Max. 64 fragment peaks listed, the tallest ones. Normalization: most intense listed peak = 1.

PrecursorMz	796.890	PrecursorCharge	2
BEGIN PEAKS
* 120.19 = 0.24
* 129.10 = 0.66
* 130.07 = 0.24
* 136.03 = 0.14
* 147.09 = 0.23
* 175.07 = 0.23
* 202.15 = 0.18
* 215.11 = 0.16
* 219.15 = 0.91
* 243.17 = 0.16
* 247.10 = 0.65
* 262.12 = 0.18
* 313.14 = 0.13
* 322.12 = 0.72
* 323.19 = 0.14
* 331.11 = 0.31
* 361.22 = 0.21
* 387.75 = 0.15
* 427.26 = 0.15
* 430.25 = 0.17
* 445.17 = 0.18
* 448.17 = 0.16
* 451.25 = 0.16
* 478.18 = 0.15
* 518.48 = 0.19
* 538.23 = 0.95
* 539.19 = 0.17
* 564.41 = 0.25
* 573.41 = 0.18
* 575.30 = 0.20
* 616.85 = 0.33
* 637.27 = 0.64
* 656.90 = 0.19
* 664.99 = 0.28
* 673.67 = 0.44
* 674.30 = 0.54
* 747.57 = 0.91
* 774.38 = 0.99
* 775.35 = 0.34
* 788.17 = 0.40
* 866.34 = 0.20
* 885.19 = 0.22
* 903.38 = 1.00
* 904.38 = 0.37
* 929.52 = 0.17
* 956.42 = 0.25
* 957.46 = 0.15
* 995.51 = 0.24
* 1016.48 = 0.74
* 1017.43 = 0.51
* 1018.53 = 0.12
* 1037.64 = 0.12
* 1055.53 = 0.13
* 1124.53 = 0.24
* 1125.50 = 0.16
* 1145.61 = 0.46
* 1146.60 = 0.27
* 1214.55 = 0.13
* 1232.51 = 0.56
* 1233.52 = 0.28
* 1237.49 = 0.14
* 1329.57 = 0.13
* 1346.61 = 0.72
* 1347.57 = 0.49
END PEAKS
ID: VFNSELEHVSEFR
How sure: confident, 99%
Modifications: none; Elemental formula: C71H105N19O23; Calculated mass: 1591.7631 Da; Intensity explained: 74%; Stretches of unproven order: none
Ion assignments:
175.07 y1
322.12 y2
451.25 y3
538.23 y4
637.27 y5
774.38 y6
387.75 y6++
903.38 y7
1016.48 y8
1145.61 y9
573.41 y9++
1232.51 y10
616.85 y10++
1346.61 y11
674.30 y11++
747.57 y12++
247.10 b2
361.22 b3
448.17 b4
956.42 b8
1055.53 b9
564.41 y9-H2O++
1214.55 y10-H2O
1329.57 y11-NH3
430.25 b4-H2O
1124.53 b10-H2O
219.15 a2
788.17 p-H2O++
120.19 immonium F
539.19 y4 iso1
775.35 y6 iso1
904.38 y7 iso1
957.46 b8 iso1
1017.43 y8 iso1
1146.60 y9 iso1
1233.52 y10 iso1
1347.57 y11 iso1

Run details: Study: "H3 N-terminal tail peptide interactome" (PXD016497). The biological source of the sample is Xenopus laevis. Sample details: material: egg extract; extract: biotinylated H3.3 N-terminal tail peptide pull-down, streptavidin beads. Enzyme used for proteolysis: trypsin. Setup: Orbitrap Fusion, HCD. Expect fragment mass errors of up to 0.5 m/z.